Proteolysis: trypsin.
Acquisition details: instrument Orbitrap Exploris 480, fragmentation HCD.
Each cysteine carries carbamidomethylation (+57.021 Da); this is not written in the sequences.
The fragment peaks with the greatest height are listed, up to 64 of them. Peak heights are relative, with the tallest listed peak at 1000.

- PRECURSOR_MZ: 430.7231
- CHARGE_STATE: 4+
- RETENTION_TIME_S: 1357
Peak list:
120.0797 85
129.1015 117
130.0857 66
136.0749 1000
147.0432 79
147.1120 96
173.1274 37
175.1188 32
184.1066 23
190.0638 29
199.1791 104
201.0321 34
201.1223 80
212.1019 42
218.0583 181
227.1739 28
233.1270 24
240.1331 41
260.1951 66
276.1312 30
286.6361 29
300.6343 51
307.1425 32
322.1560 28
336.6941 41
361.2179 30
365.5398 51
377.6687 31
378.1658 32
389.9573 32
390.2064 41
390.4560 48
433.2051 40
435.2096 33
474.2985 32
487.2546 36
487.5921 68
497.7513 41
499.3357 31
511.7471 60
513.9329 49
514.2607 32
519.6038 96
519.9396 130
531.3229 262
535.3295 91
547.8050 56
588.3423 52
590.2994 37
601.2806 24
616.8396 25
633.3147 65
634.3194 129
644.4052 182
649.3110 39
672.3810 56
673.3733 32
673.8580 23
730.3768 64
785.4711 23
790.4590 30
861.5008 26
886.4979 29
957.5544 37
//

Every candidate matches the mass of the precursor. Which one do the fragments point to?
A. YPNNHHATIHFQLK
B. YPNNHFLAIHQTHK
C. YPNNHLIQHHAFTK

It's A: YPNNHHATIHFQLK. b and y ion matches: 13 for A, 7 for B and 7 for C.

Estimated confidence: 0.99
Ion assignments: 136.07 imm(Y) | 519.94 y13 3+ isotope | 129.10 y1-H2O | 147.11 y1 | 519.60 y13 3+ | 535.33 y4 | 120.08 imm(F) | 130.09 y1-NH3 | 260.20 y2 | 730.38 y12 2+ | 547.81 y9 2+ | 672.38 y5 | 365.54 y9 3+ | 390.46 y13 4+ 2nd isotope | 212.10 internal PN | 336.69 y5 2+ | 390.21 y13 4+ isotope | 957.55 y8 | 487.25 y12 3+ | 389.96 y13 4+ | 276.13 internal FQ | 886.50 y7 | 233.13 a2 | 184.11 internal PN-CO | 785.47 y6